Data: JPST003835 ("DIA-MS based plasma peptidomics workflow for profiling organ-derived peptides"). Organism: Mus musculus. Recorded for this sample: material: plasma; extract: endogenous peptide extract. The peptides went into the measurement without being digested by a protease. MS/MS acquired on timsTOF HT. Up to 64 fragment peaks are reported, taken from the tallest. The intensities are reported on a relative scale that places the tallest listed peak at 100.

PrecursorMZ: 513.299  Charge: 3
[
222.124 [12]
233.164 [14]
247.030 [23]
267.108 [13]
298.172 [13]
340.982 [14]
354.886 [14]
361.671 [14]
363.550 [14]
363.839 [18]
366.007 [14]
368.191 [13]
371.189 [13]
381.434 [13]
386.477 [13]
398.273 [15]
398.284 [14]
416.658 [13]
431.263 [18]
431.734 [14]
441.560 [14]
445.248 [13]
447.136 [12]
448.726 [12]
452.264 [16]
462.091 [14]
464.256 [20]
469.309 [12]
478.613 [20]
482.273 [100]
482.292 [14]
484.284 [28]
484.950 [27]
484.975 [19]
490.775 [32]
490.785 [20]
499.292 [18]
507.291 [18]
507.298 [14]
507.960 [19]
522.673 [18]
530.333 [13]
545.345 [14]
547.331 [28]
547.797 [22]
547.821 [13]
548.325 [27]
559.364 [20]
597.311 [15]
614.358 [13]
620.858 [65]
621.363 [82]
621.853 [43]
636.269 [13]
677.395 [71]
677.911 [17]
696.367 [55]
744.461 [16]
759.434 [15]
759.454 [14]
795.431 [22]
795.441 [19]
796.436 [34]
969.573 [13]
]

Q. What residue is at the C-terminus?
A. Lysine, K.

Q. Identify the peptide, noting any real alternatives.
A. SPIFLGKVVDPTHK - 0.99

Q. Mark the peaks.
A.
298.17,b3
368.19,y3-NH3
431.26,IFLG internal
445.25,b4
464.26,y4-H2O
482.27,y4
484.28,y13+++
490.78,y9++
507.29,p-H2O+++
547.33,y10++
597.31,y5
620.86,y11++
621.36,y11++ M+1
677.40,y12++
696.37,y6
795.43,y7